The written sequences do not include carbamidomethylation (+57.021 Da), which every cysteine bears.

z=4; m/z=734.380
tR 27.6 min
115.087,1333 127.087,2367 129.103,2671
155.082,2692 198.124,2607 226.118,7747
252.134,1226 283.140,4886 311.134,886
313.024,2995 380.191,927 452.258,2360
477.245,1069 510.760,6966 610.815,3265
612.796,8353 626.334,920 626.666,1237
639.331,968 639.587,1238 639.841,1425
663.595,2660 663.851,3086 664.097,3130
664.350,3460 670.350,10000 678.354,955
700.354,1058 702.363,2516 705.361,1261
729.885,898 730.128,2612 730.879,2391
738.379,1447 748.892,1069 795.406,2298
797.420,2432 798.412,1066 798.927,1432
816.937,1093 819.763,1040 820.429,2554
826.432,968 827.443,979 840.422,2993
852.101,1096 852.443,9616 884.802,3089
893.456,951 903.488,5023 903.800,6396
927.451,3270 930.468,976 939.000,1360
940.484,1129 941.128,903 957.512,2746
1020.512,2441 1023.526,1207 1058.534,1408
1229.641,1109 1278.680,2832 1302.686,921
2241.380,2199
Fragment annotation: y1-H2O (129.103), a2 (198.124), b2 (226.118), internal GPP (252.134), b3 (283.140), b4 (380.191), b5 (477.245), y10++ (510.760), y27++++ (663.595), y27++++ isotope (663.851), y27++++ 2nd isotope (664.097), y27++++ 3rd isotope (664.350), b7 (702.363), precursor-NH3++++ (729.885), y7 (738.379), y15++ (748.892), y8 (795.406), y16++ (797.420), y17-H2O++ (816.937), y25+++ (819.763), y26+++ (852.101), y26+++ isotope (852.443), b19++ (893.456), b20++ (957.512), y10 (1020.512), b11 (1058.534), y13 (1302.686)
ID: PQGPPPQGGNKPQGPPPPGKPQGPPPQGDK as its M+1 isotope
Match confidence: high, 90%
Alternative assignments: n/a
PTMs: none
Molecular formula: C130H201N39O39
Monoisotopic mass: 2932.4944 Da
Matched intensity: 45%
Cleavages seen: 13 of 29
Observed mass: 2933.491 Da (M+1 peak)
Order not shown by the fragments: P1-Q2, P6-Q7, G8-K11, P12-G14, P18-G19, P21-Q22, P24-K30

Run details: Organism: Homo sapiens. Enzymatic digestion was performed using trypsin. These are HCD spectra.